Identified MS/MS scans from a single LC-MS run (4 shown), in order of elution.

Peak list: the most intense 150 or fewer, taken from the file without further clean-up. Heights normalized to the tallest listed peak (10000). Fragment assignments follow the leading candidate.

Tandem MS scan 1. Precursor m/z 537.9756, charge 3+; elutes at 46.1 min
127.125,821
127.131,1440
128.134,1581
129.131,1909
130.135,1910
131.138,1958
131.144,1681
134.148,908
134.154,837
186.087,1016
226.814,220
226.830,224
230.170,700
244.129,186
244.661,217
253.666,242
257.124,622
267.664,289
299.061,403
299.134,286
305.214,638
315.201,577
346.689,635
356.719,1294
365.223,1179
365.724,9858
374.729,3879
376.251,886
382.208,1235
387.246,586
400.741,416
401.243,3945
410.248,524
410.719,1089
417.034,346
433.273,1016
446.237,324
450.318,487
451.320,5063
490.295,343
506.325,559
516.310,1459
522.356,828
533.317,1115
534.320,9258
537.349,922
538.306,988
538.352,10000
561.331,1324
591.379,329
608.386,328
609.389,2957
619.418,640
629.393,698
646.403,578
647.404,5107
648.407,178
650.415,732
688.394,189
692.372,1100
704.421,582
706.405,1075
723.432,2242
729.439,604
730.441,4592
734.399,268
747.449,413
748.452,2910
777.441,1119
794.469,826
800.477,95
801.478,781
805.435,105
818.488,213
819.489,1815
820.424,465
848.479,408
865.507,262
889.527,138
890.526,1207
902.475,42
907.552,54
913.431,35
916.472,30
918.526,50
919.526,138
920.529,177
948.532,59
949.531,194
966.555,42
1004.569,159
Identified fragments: y1 +K[TMTpro] (451.320) | y2 +A (522.356) | y4 +GA (650.415) | b2 +[TMTpro]-GA (433.273) | b4 +AG (561.331) | b5 +M (692.372) | b7 +AG (820.424) | y5-17 (704.421) | cleaved tag (305.214) | reporter ion (127.125) | reporter ion (127.131) | reporter ion (128.134) | reporter ion (129.131) | reporter ion (130.135) | reporter ion (131.138) | reporter ion (131.144) | reporter ion (134.148) | reporter ion (134.154)
ID: [TMTpro]-GAAGMAGAAGAAK[TMTpro] [0.90]
Modifications: a TMTpro tag on the N-terminus and a TMTpro tag on K13
Another precursor seems to contribute: [TMTpro]-AGTITAANASK[TMTpro] (3+, m/z 538.32): b3 (534.320) | y2 (538.352) | y3 (609.389) | b4 (647.404) | y4 (723.432) | b5 (748.452) | y5 (794.469) | b6 (819.489) | y6 (865.507) | b7 (890.526) | y7 (966.555) | b8 (1004.569)

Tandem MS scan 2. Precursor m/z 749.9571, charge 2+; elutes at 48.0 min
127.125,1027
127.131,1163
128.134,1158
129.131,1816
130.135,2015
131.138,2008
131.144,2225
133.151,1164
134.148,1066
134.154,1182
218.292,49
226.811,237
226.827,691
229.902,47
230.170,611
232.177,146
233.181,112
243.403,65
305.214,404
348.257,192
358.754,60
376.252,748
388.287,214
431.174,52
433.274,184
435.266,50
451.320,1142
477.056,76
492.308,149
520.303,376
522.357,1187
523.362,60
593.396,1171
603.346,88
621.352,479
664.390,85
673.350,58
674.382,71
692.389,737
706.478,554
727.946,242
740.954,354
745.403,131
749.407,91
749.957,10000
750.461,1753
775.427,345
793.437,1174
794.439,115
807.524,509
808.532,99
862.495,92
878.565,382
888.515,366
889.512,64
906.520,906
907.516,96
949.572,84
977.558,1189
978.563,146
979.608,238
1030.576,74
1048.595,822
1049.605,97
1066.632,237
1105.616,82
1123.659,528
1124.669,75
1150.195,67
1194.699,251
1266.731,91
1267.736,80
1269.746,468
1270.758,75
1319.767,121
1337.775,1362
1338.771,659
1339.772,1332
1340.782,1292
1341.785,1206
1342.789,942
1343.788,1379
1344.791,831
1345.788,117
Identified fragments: y1 +K[TMTpro] (451.320) | y2 +A (522.357) | y3 +A (593.396) | y4 +L (706.478) | y5 +T (807.524) | y6 +A (878.565) | y7 +T (979.608) | y8 +S (1066.632) | y9 +G (1123.659) | b1 +[TMTpro]-A (376.252) | b2 +G (433.274) | b3 +S (520.303) | b4 +T (621.352) | b5 +A (692.389) | b6 +T (793.437) | b7 +L (906.520) | b8 +A (977.558) | b9 +A (1048.595) | b4-18 (603.346) | b5-18 (674.382) | b6-18 (775.427) | b7-18 (888.515) | b9-18 (1030.576) | a1 (348.257) | a3 (492.308) | a5 (664.390) | precursor-18^2 (740.954) | precursor^2 (749.957) | cleaved tag (305.214) | reporter ion (127.125) | reporter ion (127.131) | reporter ion (128.134) | reporter ion (129.131) | reporter ion (130.135) | reporter ion (131.138) | reporter ion (131.144) | reporter ion (133.151) | reporter ion (134.148) | reporter ion (134.154) | y2 iso1 (523.362) | precursor^2 iso1 (750.461) | b6 iso1 (794.439) | y5 iso1 (808.532) | b7-18 iso1 (889.512) | b7 iso1 (907.516) | b8 iso1 (978.563) | b9 iso1 (1049.605) | y9 iso1 (1124.669)
ID: [TMTpro]-AGSTATLAAK[TMTpro] [0.99]
Modifications: a TMTpro tag on the N-terminus and a TMTpro tag on K10

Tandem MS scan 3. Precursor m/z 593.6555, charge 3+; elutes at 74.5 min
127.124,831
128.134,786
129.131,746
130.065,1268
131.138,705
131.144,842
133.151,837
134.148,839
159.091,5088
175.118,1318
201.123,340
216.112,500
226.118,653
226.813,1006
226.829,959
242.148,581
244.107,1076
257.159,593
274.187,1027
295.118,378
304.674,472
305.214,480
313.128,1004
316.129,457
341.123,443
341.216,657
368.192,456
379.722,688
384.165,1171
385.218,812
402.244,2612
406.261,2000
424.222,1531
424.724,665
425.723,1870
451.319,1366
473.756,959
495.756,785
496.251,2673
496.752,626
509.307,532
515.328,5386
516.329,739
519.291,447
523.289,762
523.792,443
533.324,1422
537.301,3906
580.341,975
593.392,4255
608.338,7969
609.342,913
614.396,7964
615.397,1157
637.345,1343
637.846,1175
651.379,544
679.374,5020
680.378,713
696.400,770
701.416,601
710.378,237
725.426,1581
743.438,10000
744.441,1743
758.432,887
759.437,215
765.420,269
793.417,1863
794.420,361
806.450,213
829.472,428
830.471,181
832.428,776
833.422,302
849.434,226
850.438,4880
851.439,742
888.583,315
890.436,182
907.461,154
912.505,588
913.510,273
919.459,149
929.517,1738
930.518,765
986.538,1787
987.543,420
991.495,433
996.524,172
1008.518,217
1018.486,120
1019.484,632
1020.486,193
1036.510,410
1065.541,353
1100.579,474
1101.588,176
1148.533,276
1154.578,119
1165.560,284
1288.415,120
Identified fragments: y1 +R (175.118) | y2 +V (274.187) | y3 +Q (402.244) | y4 +I (515.328) | y5 +V (614.396) | y6 +E (743.438) | y7 +W (929.517) | y8 +G (986.538) | y9 +N (1100.579) | b1 +[TMTpro]-T (406.261) | b2 +M (537.301) | b3 +A (608.338) | b4 +A (679.374) | b5 +N (793.417) | b6 +G (850.438) | b7 +W (1036.510) | b8 +E (1165.560) | y2-17 (257.159) | y3-17 (385.218) | y6-18 (725.426) | b2-18 (519.291) | b6-18 (832.428) | b7-17 (1019.484) | b8-17 (1148.533) | a2 (509.307) | a3 (580.341) | a4 (651.379) | a5 (765.420) | a7 (1008.518) | int. GW-28 (216.112) | int. IQ (242.148) | int. GW (244.107) | int. WE (316.129) | int. VIQ (341.216) | immonium W (159.091) | cleaved tag (305.214) | reporter ion (127.124) | reporter ion (128.134) | reporter ion (129.131) | reporter ion (131.138) | reporter ion (131.144) | reporter ion (133.151) | reporter ion (134.148) | y4 iso1 (516.329) | b3 iso1 (609.342) | y5 iso1 (615.397) | b4 iso1 (680.378) | y6 iso1 (744.441) | b5 iso1 (794.420) | b6 iso1 (851.439) | y7 iso1 (930.518) | y8 iso1 (987.543) | b7-17 iso1 (1020.486) | y9 iso1 (1101.588)
ID: [TMTpro]-TMAANGWEVIQVR [0.99]
Modifications: a TMTpro tag on the N-terminus

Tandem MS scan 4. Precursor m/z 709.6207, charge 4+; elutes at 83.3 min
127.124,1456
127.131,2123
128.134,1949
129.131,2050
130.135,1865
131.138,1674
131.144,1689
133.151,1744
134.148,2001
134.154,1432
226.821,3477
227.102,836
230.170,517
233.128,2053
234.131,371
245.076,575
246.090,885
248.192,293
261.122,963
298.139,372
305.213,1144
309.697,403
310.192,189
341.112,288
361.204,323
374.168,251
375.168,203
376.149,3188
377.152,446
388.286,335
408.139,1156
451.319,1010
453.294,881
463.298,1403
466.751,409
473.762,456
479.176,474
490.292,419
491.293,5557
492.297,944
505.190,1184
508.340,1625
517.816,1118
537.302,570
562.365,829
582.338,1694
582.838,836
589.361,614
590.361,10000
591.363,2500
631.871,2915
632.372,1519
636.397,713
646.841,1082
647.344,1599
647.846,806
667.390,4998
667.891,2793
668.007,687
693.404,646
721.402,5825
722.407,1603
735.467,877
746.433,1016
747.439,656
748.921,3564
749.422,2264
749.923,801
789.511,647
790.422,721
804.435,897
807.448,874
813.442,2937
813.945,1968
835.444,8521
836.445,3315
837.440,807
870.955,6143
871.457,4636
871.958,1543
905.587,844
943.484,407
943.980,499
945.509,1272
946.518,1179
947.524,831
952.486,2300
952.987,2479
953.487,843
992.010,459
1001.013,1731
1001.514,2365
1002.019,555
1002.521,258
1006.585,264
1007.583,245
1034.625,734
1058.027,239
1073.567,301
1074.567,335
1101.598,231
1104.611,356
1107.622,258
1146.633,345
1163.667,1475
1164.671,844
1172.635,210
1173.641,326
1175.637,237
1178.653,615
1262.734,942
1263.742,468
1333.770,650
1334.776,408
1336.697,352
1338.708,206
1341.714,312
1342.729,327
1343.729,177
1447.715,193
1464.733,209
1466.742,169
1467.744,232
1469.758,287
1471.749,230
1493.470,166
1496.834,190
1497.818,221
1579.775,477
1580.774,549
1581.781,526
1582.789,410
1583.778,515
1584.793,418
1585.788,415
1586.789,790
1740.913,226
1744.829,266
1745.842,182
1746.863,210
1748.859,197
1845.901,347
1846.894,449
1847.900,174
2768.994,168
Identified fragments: y5 (905.587) | y5^2 (453.294) | y6 +E (1034.625) | y6^2 (517.816) | y7 +E (1163.667) | y7^2 (582.338) | y8 +V (1262.734) | y8^2 (631.871) | y9 +A (1333.770) | y9^2 (667.390) | y10 +Y (1496.834) | y10^2 (748.921) | y11^2 +E (813.442) | y12 +D (1740.913) | y12^2 (870.955) | y13^2 +Y (952.486) | y14^2 +P (1001.013) | y15^2 +N (1058.027) | b1 +[TMTpro]-W (491.293) | b2 +V (590.361) | b3 +M (721.402) | b4 +N (835.444) | y7-17 (1146.633) | y11-18^2 (804.435) | y13-18^2 (943.484) | y14-18^2 (992.010) | a1 (463.298) | a2 (562.365) | a3 (693.404) | a4 (807.448) | int. PY-28 (233.128) | int. DE (245.076) | int. MN (246.090) | int. PY (261.122) | int. NPY (375.168) | int. PYD (376.149) | int. YDE (408.139) | int. DEYA (479.176) | int. PYDE (505.190) | cleaved tag (305.213) | reporter ion (127.124) | reporter ion (127.131) | reporter ion (128.134) | reporter ion (129.131) | reporter ion (130.135) | reporter ion (131.138) | reporter ion (131.144) | reporter ion (133.151) | reporter ion (134.148) | reporter ion (134.154) | int. PY-28 iso1 (234.131) | int. PYD iso1 (377.152) | b1 iso1 (492.297) | y7^2 iso1 (582.838) | b2 iso1 (591.363) | y8^2 iso1 (632.372) | y9^2 iso1 (667.891) | b3 iso1 (722.407) | y10^2 iso1 (749.422) | y10^2 iso2 (749.923) | y11^2 iso1 (813.945) | b4 iso1 (836.445) | y12^2 iso1 (871.457) | y12^2 iso2 (871.958) | y13-18^2 iso1 (943.980) | y13^2 iso1 (952.987) | y13^2 iso2 (953.487) | y14^2 iso1 (1001.514) | y14^2 iso2 (1002.019) | y14^2 iso3 (1002.521) | y7 iso1 (1164.671) | y8 iso1 (1263.742) | y9 iso1 (1334.776)
ID: [TMTpro]-WVMNPYDEYAVEEANK[TMTpro]LR [0.99]
Modifications: a TMTpro tag on the N-terminus and a TMTpro tag on K16
Another precursor seems to contribute: [TMTpro]-ELAQFLDNGVVQGK[TMTpro] (3+, m/z 709.41): y1 (451.319) | y2 (508.340) | y3 (636.397) | y4 (735.467) | b4 (746.433) | b6 (1006.585)

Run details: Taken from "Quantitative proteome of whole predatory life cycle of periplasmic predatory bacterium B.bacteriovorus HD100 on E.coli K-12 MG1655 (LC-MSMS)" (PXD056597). Taxon: Bdellovibrio bacteriovorus HD100. Recorded for this sample: strain: HD100 and K-12 MG1655; material: cell pellet; genotype: wild type; medium: Ca/HEPES buffer. The peptides come from proteins digested with trypsin. Note that the instrument was Orbitrap Fusion Lumos.